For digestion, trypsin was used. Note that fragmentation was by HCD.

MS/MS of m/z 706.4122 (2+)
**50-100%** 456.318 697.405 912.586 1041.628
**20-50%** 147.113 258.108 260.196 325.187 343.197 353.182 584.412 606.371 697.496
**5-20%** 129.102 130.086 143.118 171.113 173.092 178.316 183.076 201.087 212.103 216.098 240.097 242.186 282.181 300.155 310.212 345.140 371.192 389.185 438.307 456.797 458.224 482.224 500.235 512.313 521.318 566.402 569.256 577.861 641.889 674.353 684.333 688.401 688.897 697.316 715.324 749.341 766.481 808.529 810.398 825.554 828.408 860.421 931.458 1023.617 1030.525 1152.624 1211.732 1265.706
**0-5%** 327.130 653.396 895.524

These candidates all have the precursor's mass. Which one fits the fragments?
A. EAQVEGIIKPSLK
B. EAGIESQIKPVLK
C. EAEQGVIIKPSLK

The answer is B. The b and y ion matches total 8 for A, 22 for B and 8 for C.

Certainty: confident
Peaks accounted for: 129.102 (y1-H2O+), 130.086 (y1-NH3+), 143.118 (int. GI-CO), 147.113 (y1+), 171.113 (int. GI), 173.092 (a2+), 183.076 (b2-H2O+), 201.087 (b2+), 216.098 (int. SQ), 240.097 (b3-H2O+), 242.186 (y2-H2O+), 258.108 (b3+), 260.196 (y2+), 300.155 (int. GIE), 310.212 (int. PVL), 327.130 (int. ESQ-H2O), 343.197 (a4+), 345.140 (int. ESQ), 353.182 (b4-H2O+), 371.192 (b4+), 438.307 (y4-H2O+), 456.318 (y4+), 456.797 (y8++), 458.224 (int. IESQ), 482.224 (b5-H2O+), 500.235 (b5+), 512.313 (y9-H2O++), 521.318 (y9++), 569.256 (b6-H2O+), 577.861 (y10++), 584.412 (y5+), 606.371 (y11++), 641.889 (y12++), 697.316 (b7-H2O+), 697.405 (precursor-H2O++), 697.496 (y6+), 715.324 (b7+), 808.529 (y7-NH3+), 810.398 (b8-H2O+), 825.554 (y7+), 828.408 (b8+), 912.586 (y8+), 1023.617 (y9-H2O+), 1041.628 (y9+), 1152.624 (b11+), 1211.732 (y11+), 1265.706 (b12+)
Probably co-isolated: APLVVAADGANSAVR/2 at m/z 705.89, with 282.181 (b3+), 674.353 (y7+), 860.421 (y9+), 931.458 (y10+), 1030.525 (y11+)